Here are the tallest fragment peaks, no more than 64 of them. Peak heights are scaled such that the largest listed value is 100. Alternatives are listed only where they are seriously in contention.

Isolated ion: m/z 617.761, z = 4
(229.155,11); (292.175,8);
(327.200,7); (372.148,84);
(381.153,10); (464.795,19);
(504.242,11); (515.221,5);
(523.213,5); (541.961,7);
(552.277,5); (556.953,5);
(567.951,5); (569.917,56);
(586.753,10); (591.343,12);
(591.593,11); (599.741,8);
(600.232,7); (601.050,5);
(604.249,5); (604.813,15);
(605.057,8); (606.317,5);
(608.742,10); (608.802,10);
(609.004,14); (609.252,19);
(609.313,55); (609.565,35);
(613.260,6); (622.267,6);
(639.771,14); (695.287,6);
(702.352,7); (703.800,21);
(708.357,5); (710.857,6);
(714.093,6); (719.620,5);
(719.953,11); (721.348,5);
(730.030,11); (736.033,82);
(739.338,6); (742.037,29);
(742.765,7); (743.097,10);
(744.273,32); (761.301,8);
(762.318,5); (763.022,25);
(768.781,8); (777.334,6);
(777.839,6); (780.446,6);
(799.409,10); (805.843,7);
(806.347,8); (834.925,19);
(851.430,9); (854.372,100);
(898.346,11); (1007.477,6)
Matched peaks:
- y9++, 604.249
- y10++, 639.771
- y11++, 703.800
- y12++, 777.334
- y13++, 805.843
- y14++, 854.372
- y14+++, 569.917
- b7, 761.301
- b7++, 381.153
- y11-NH3++, 695.287
- b7-NH3, 744.273
- b7-H2O++, 372.148
- b9-NH3, 898.346
- b10-NH3++, 523.213
- b11-H2O++, 586.753
- b12-H2O++, 622.267
- parent-H2O++++, 613.260
- y12++ isotope, 777.839
- y13++ isotope, 806.347
Possible peptides:
  QGGRC(+57.02)SDPGFQAC(+57.02)C(+57.02)QNDVHKF (probable)
Modified residues: carbamidomethylation on C5, carbamidomethylation on C13 and carbamidomethylation on C14 | Formula: C100H150N34O34S3 | Monoisotopic mass: 2467.0216 Da | Explained intensity: 41% | Cleavages seen: 6 of 20 | From protein: Pherophorin domain-containing protein (CHLRE_24g755997v5, A0A2K3CN56) | Order not fixed by the main ion series: Q1-D7, C13-F21

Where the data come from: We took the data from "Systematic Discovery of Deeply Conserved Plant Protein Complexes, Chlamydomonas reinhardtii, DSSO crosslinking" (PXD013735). Species sampled: Chlamydomonas reinhardtii. Sample details: run type: fraction series; strain: UTEX 90; material: whole-cell native extract; treatment: DSSO crosslinking (0.5 mM, 1 hour); extract: size exclusion chromatography fraction of native extract; fraction: SEC fraction 15. Protease for the digest: chymotrypsin. Setup: Orbitrap Fusion Lumos, CID.